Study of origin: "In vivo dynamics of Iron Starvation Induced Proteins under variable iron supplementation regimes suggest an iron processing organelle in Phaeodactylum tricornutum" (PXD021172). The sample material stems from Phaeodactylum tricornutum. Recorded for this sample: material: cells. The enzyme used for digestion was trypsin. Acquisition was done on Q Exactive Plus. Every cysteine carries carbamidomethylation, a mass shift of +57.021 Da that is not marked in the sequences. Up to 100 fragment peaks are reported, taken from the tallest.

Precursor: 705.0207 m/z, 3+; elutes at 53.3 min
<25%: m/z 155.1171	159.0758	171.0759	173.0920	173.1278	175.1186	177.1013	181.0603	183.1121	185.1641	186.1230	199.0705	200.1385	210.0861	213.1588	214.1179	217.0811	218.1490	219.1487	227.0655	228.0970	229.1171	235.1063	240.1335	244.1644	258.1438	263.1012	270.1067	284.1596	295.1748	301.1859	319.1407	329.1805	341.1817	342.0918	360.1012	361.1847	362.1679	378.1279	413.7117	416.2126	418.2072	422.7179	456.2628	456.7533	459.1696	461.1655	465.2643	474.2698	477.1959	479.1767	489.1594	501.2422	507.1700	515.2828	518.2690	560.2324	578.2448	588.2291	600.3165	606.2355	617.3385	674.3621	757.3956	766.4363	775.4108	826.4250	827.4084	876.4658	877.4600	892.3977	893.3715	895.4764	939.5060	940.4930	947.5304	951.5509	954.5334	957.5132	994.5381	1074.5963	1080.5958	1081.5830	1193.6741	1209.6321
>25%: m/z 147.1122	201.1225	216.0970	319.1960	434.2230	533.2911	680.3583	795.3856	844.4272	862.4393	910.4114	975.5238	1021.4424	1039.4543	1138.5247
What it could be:
#1 AKGFNVGTSLVEDDFVDTAK | 0.99
Chemical formula: C93H145N23O33; Monoisotopic mass: 2112.0375 Da; Share of listed intensity explained: 76%; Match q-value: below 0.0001; Taxon: Phaeodactylum tricornutum; Observed mass: 2112.040 Da; Residues the ladder does not order: A1-K2, G3-N5
Interpreted peaks: 147.1122: y1; 218.1490: y2; 319.1960: y3; 434.2230: y4; 533.2911: y5; 680.3583: y6; 795.3856: y7; 910.4114: y8; 1039.4543: y9; 1138.5247: y10; 200.1385: b2; 518.2690: b5; 617.3385: b6; 674.3621: b7; 775.4108: b8; 862.4393: b9; 975.5238: b10; 1074.5963: b11; 201.1225: y2-NH3; 301.1859: y3-H2O; 416.2126: y4-H2O; 515.2828: y5-H2O; 258.1438: y5-H2O 2+; 892.3977: y8-H2O; 1021.4424: y9-H2O; 183.1121: b2-NH3; 240.1335: b3-NH3; 501.2422: b5-NH3; 600.3165: b6-NH3; 757.3956: b8-H2O; 844.4272: b9-H2O; 422.7179: b9-H2O 2+; 957.5132: b10-H2O; 947.5304: a10; 159.0758: int. GT; 173.0920: int. TA; 185.1641: int. LV-CO; 186.1230: int. KG; 199.0705: int. DT-H2O; 213.1588: int. LV; 214.1179: int. NV; 217.0811: int. DT; 229.1171: int. VE; 235.1063: int. DF-CO; 263.1012: int. DF; 319.1407: int. GFN; 342.0918: int. EDD-H2O; 360.1012: int. EDD; 361.1847: int. FNV; 362.1679: int. DFV; 378.1279: int. DDF; 418.2072: int. GFNV; 459.1696: int. VEDD; 477.1959: int. DDFV; 507.1700: int. EDDF
Likely interfering peptide: SQLESLSAAIVYK (2+, m/z 704.89): 216.0970: b2; 329.1805: b3; 951.5509: y9; 1080.5958: y10; 1193.6741: y11